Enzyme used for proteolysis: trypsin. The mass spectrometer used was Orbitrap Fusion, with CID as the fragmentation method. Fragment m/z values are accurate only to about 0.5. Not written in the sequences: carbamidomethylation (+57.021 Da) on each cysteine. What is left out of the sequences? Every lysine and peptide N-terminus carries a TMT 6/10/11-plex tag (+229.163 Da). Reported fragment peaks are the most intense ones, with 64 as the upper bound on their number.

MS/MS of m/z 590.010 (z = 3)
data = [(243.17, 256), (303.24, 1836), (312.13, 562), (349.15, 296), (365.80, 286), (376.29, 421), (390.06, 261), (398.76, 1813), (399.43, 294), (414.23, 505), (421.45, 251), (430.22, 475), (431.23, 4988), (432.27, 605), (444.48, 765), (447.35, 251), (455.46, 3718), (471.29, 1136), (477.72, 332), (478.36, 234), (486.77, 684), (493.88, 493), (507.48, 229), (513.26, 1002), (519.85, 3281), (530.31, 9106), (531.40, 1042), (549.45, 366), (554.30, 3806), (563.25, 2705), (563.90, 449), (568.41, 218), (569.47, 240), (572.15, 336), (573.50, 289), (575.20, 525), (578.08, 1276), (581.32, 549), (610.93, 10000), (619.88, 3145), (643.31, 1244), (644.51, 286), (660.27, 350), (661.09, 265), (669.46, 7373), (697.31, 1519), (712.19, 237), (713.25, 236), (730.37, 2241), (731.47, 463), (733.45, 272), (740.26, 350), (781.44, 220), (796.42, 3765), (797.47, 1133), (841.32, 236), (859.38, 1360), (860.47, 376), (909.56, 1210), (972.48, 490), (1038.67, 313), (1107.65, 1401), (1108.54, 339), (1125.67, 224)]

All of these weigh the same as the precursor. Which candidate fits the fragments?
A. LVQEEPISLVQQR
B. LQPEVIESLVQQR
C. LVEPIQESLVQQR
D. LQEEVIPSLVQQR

Pick B, LQPEVIESLVQQR. A count of matched b and y ions gives 9 for A, 18 for B, 14 for C and 12 for D.

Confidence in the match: very high
Peak identities: y2 303.24, y6^2+ 365.80, b5^2+ 398.76, y7^2+ 430.22, y3 431.23, y3 13C 432.27, b6^2+ 455.46, b2 471.29, y8^2+ 486.77, y4-NH3 513.26, b7^2+ 519.85, y4 530.31, y4 13C 531.40, b8-H2O^2+ 554.30, b8^2+ 563.25, b3 568.41, b9-H2O^2+ 610.93, b9^2+ 619.88, y5 643.31, y5 13C 644.51, b10^2+ 669.46, b4 697.31, y6 730.37, y6 13C 731.47, b11^2+ 733.45, b5 796.42, y7 859.38, y7 13C 860.47, b6 909.56, y8 972.48, b7 1038.67, b8-H2O 1107.65, b8 1125.67